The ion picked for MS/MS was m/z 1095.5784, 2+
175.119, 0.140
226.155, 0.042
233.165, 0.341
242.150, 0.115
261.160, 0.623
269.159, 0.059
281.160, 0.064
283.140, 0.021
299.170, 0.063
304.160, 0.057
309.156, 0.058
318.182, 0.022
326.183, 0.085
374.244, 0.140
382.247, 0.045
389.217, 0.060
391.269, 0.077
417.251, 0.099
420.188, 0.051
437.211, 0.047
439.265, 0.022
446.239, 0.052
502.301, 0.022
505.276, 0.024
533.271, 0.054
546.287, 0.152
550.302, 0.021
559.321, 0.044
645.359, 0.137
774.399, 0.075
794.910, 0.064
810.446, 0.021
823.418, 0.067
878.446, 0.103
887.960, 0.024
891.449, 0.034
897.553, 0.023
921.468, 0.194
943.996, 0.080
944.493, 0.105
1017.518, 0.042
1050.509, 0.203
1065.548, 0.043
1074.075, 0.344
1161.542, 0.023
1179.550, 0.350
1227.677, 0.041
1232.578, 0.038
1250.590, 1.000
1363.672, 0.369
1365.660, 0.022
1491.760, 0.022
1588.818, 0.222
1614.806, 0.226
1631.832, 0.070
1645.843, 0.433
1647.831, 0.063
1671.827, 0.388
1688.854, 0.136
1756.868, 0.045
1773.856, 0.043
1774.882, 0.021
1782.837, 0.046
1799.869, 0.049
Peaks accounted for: y1 175.119, y2 304.160, y3 417.251, y4 546.287, y5 645.359, y6 774.399, y7 921.468, y8 1050.509, y9 1179.550, y10 1250.590, y11 1363.672, y13 1631.832, y14 1688.854, b2 261.160, b3 374.244, b4 502.301, b5 559.321, b16(2+) 943.996, y9-H2O 1161.542, y10-H2O 1232.578, y13-NH3 1614.806, y14-NH3 1671.827, y15-NH3 1799.869, b7-NH3 810.446, b15-NH3 1756.868, b15-H2O(2+) 878.446, a2 233.165, int(LQ) 242.150, int(PK[+43.0058]) 269.159, int(QGP) 283.140, int(LQG) 299.170, int(GPK[+43.0058]) 326.183, int(PK[+43.0058]I) 382.247, int(FLQ) 389.217, int(GPK[+43.0058]I) 439.265, int(FLQG) 446.239, b16(2+) 13C 944.493
ID: LFLQGPK[+43.0058]IAEEFEVELER [probable]
Formula: C100H156N24O31
Explained intensity: 74%
Cleavages seen: 15 of 17
From protein: Pyruvate carboxylase, mitochondrial (PC, P11498)
Residues: 1037-1054
Protein's organism: Homo sapiens
Measured neutral mass: 2189.142 Da

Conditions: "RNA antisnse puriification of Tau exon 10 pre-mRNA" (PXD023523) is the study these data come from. Biological source: Homo sapiens. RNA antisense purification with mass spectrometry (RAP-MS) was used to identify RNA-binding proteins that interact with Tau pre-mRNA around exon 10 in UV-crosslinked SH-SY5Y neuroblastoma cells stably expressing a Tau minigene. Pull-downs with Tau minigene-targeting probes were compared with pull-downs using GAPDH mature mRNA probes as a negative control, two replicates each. Sample details: strain: SH-SY5Y; material: cells; genotype: stably expressing Tau minigene; treatment: Tau minigene pre-mRNA probe pull-down; extract: RNA antisense purification after UV crosslinking. The peptides result from digestion with trypsin. Note that the data were acquired on Q Exactive HF with HCD fragmentation.